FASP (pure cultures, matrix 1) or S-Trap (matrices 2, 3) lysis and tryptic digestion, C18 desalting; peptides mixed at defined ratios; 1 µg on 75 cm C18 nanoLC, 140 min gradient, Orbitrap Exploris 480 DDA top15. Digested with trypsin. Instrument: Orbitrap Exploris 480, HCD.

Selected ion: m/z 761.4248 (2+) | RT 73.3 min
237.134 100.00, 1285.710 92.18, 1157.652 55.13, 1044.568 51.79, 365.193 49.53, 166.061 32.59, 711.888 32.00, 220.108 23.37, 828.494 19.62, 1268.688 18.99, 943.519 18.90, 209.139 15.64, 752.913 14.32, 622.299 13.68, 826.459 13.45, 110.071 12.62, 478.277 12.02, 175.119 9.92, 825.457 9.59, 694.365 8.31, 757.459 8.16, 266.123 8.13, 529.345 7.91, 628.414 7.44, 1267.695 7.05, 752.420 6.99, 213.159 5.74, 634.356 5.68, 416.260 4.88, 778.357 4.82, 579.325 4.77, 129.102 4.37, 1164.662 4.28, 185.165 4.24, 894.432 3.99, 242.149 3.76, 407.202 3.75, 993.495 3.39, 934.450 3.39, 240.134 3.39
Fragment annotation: y1 (175.119) | y3 (416.260) | y4 (529.345) | y5 (628.414) | y6 (757.459) | y7 (828.494) | y8 (943.519) | y9 (1044.568) | y10 (1157.652) | y11 (1285.710) | y12^2+ (711.888) | b2 (237.134) | b3 (365.193) | b4 (478.277) | b5 (579.325) | b8 (894.432) | b9 (993.495) | y11-H2O (1267.695) | y11-NH3 (1268.688) | y11-H2O^2+ (634.356) | a2 (209.139) | p-H2O^2+ (752.420) | p-NH3^2+ (752.913) | int(VL-CO) (185.165) | int(VL) (213.159) | int(QL) (242.149) | int(HQ) (266.123) | imm H (110.071)
Best candidate: VHQLTDAEVLQIR
Estimated probability: 0.99
Chemical formula: C66H112N20O21
Calculated mass: 1520.8311 Da
Intensity explained: 82%
Residues whose order the peaks leave open: Q11-I12